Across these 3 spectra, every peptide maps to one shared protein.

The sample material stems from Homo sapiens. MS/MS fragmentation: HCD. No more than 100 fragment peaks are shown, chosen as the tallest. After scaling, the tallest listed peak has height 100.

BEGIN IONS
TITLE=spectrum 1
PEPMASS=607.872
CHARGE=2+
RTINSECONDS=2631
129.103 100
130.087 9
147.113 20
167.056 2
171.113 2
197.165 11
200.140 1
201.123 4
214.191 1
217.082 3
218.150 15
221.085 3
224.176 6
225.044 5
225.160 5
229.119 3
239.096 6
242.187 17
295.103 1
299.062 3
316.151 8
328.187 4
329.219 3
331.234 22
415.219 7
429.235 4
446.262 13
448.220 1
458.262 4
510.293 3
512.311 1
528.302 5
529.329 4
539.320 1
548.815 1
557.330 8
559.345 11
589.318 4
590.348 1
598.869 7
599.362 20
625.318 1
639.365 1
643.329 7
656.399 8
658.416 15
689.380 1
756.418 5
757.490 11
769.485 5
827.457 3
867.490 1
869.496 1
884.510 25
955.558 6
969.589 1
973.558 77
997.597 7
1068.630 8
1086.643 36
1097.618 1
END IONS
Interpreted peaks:
ion	m/z
y1-H2O+	129.103
y9+	973.558
y10+	1086.643
b8+	884.510
y3+	331.234
y1+	147.113
p-NH3++	599.362
b2+	242.187
y2+	218.150
y6+	658.416
y4+	446.262
y7+	757.490
y5+	559.345
y1-NH3+	130.087
b6+	656.399
int(SEV)	316.151
b5+	557.330
b10+	1068.630
b9+	997.597
int(SEVV)	415.219
p-H2O++	598.869
b2-H2O+	224.176
b7+	769.485
b2-NH3+	225.160
int(EVV)	328.187
y4-NH3+	429.235
b4+	458.262
y2-NH3+	201.123
int(SE)	217.082
int(EV)	229.119
b3+	329.219
b8-NH3+	867.490
a2+	214.191
y2-H2O+	200.140
b5-H2O+	539.320
y8-NH3+	869.496
Potential peptides: {"KLSEVVIDLAK": "secure, 99%"}

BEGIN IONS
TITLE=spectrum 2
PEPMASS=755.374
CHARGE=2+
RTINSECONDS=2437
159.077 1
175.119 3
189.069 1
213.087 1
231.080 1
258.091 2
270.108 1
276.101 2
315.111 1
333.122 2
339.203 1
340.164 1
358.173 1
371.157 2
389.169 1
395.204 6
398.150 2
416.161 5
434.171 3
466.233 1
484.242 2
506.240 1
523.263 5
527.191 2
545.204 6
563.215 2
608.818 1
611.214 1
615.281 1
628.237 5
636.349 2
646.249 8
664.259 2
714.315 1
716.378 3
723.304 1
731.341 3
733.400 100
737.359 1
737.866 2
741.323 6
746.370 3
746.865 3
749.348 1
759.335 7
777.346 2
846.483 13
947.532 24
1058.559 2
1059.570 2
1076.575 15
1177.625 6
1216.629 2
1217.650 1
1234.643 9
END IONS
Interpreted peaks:
ion	m/z
y6+	733.400
y8+	947.532
y9+	1076.575
y7+	846.483
y11+	1234.643
b7-H2O+	646.249
b8-H2O+	759.335
b6-H2O+	545.204
y3+	395.204
y10+	1177.625
b5-H2O+	416.161
y4+	523.263
y1+	175.119
p-NH3++	746.865
p-H2O++	746.370
b5+	434.171
y6-NH3+	716.378
b7+	664.259
b4+	333.122
y11-H2O+	1216.629
b8+	777.346
y9-H2O+ iso1	1059.570
y9-H2O+	1058.559
b6+	563.215
b3+	276.101
b3-H2O+	258.091
y5+	636.349
int(GTET)	389.169
y11-H2O++	608.818
y4-NH3+	506.240
b4-H2O+	315.111
a8+	749.348
int(GT)	159.077
int(GM)	189.069
int(PIQ)	339.203
Potential peptides: {"SGMGTETIPIQGYR": "secure, 99%"}

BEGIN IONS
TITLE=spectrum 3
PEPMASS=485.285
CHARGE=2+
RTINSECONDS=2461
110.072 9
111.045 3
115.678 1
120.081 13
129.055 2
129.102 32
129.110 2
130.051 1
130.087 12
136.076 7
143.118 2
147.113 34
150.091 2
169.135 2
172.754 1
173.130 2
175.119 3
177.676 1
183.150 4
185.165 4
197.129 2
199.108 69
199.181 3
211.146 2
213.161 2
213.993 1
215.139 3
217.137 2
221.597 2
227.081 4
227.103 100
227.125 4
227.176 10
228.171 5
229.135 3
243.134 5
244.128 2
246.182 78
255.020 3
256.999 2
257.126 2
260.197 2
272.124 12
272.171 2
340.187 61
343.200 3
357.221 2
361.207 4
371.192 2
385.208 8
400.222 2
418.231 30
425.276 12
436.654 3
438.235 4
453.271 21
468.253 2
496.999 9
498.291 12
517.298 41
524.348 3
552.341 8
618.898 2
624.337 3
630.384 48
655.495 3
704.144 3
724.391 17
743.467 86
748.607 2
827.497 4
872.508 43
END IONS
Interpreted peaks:
ion	m/z
b2+	227.103
y7+	743.467
y2+	246.182
a2+	199.108
b3+	340.187
y6+	630.384
y8+	872.508
y5+	517.298
y1+	147.113
y1-H2O+	129.102
y4+	418.231
b4+	453.271
b7+	724.391
y1-NH3+	130.087
int(VGD)	272.124
a4+	425.276
int(LL)	227.176
int(LVGD)	385.208
b5+	552.341
y2-H2O+	228.171
int(EL)	243.134
y3+	361.207
int(LV-CO)	185.165
int(EL-CO)	215.139
int(LL-CO)	199.181
a5+	524.348
y3-H2O+	343.200
y4-H2O+	400.222
int(VGDV)	371.192
int(LV)	213.161
Potential peptides: {"PELLVGDVK": "secure, 99%"}

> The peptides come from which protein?
Cyclin-dependent kinase-like 2 (CDKL2, Q92772).

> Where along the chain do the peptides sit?
PELLVGDVK (170-178), KLSEVVIDLAK (255-265), SGMGTETIPIQGYR (428-441).

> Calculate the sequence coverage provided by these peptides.
Residues covered: 34; residues in the protein: 493; coverage: 7%.